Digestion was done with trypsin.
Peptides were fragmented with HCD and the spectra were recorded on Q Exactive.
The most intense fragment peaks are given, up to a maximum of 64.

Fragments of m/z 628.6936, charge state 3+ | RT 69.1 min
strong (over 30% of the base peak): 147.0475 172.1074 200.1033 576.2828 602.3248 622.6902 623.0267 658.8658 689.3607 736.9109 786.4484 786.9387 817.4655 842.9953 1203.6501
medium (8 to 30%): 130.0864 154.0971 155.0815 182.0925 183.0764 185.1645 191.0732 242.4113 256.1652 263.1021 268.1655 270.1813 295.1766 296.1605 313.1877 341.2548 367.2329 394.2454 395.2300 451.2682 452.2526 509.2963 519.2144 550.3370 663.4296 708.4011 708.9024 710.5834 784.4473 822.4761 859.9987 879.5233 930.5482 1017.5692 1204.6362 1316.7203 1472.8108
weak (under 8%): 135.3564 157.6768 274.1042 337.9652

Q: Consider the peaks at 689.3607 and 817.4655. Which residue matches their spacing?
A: The distance between the peaks is 128.1048, which fits the residue mass of lysine (K), 128.0950.

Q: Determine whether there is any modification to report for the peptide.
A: Yes. Modification(s): carbamidomethylation on C15.

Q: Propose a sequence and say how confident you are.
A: QAIVGVLGESLKLPC[+57.0215]TAK, 0.99

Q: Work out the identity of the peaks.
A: 736.91 y14^2, 576.28 y5, 658.87 y12^2, 623.03 parent-17^3, 786.45 y15^2, 689.36 y6, 200.10 b2, 1203.65 y11, 622.69 parent-18^3, 817.47 y7, 602.32 y11^2, 172.11 a2, 843.00 y16^2, 550.34 b6-18, 313.19 b3, 296.16 b3-17, 182.09 b2-18, 1017.57 y9, 708.90 y13^2 M+1, 395.23 b4-17, 270.18 int. IVG, 930.55 y8, 1316.72 y12, 451.27 b5-18, 394.25 b4-18, 452.25 b5-17, 130.09 y1-17, 509.30 y9^2, 1472.81 y14, 256.17 int. VGV, 663.43 b7-18, 295.18 b3-18, 708.40 y13^2, 183.08 b2-17, 274.10 int. GES

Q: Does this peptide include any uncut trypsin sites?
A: The number of missed sites is 1: after K12.